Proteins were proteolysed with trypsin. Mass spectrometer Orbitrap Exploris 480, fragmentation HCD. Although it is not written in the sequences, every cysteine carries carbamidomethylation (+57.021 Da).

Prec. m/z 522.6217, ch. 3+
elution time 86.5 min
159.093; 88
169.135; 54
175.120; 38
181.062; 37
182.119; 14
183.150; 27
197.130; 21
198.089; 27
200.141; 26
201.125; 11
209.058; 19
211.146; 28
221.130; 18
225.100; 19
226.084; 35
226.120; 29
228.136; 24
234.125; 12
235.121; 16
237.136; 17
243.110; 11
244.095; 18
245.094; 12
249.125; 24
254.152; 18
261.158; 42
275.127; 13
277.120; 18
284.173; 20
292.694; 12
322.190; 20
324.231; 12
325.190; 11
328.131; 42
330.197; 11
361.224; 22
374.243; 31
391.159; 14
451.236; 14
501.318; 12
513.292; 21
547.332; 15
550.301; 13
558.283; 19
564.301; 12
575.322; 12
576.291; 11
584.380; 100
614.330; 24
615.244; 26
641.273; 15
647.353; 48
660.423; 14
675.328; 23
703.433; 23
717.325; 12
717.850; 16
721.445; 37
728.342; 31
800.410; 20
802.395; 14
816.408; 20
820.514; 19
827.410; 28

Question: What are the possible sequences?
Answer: {"QNFENLVHPILNK": "99%"}

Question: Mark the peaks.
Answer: b2-H2O 225.10; b2-NH3 226.08; b2 243.11; y2 261.16; y5 2+ 292.69; int(PIL) 324.23; y6 2+ 361.22; y3 374.24; y5 584.38; y6 721.45; b6-H2O 728.34; y7 820.51; b7-H2O 827.41

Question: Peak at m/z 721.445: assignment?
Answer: m/z 721.445 corresponds to y6, i.e. the last 6 residues (HPILNK), charge 1+.

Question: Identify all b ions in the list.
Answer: b2.

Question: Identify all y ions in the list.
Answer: y2, y3, y5, y6 and y7.